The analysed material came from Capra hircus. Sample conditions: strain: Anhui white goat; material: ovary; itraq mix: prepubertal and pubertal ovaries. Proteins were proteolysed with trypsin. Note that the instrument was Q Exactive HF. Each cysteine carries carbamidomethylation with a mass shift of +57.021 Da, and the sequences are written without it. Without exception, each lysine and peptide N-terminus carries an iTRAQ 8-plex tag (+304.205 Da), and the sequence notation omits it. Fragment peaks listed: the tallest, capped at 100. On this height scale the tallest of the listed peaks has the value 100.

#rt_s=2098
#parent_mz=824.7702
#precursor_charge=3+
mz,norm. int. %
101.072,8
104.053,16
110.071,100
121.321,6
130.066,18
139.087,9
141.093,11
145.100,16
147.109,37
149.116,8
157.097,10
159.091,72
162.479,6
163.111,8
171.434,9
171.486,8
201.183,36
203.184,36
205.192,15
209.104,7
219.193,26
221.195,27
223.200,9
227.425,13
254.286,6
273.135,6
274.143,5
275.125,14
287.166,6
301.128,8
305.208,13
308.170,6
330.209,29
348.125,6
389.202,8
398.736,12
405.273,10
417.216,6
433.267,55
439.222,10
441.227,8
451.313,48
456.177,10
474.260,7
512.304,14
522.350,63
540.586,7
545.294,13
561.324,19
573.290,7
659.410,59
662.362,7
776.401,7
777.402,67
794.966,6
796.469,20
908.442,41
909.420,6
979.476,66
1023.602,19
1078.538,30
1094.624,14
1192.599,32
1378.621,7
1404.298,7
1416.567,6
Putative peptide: QQTDMAVNWAGGLHHAK
How sure: 0.99
Chemical formula: C94[13C]14H170N32[15N]2O30S
Taxon: Capra hircus
Neutral mass: 2471.289 Da
Peak identities: imm. Q (101.07), imm. M (104.05), imm. H (110.07), imm. W (159.09), int(NW-CO) (273.14), int(HH) (275.13), int(NW) (301.13), cleaved tag (305.21), int(GLH) (308.17), y3++ (330.21), y4++ (398.74), a1 (405.27), b1 (433.27), y1 (451.31), y7++ (512.30), y2 (522.35), b2 (561.32), y3 (659.41), b3 (662.36), b4 (777.40), y4 (796.47), b5 (908.44), b6 (979.48), y7 (1023.60), b7 (1078.54), y8 (1094.62), b8 (1192.60)